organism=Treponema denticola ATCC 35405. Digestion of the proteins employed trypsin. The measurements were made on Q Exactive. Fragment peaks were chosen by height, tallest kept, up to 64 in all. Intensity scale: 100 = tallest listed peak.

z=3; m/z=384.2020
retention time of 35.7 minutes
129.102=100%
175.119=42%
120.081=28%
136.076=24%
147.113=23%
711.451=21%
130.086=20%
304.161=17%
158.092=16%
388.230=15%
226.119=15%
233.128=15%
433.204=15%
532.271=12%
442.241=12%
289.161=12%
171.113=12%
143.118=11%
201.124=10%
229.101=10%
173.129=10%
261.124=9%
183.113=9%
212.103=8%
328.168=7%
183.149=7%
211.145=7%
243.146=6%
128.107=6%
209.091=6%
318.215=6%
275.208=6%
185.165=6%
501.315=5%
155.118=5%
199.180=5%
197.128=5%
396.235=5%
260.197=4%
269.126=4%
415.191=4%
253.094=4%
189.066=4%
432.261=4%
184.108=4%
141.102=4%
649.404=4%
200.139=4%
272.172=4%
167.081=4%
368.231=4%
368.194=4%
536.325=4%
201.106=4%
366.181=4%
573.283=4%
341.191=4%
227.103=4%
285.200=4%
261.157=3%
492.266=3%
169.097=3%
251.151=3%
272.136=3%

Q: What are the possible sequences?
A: KYPMVVEER
Probability: 99%

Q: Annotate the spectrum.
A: 136.076 (imm Y), 158.092 (y1-NH3), 175.119 (y1), 304.161 (y2), 415.191 (y3-H2O), 433.204 (y3), 532.271 (y4)

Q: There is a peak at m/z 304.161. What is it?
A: The peak at m/z 304.161 is the ion y2, which here means the last 2 residues (ER), charge 1+.

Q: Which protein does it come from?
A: Lipoprotein, putative (TDE_1185, Q73NG7), residues 409 to 417.

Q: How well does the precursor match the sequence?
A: The theoretical m/z is 384.2024, which gives an error of -0.9 ppm.

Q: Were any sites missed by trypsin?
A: Yes: after K1 (1 in all).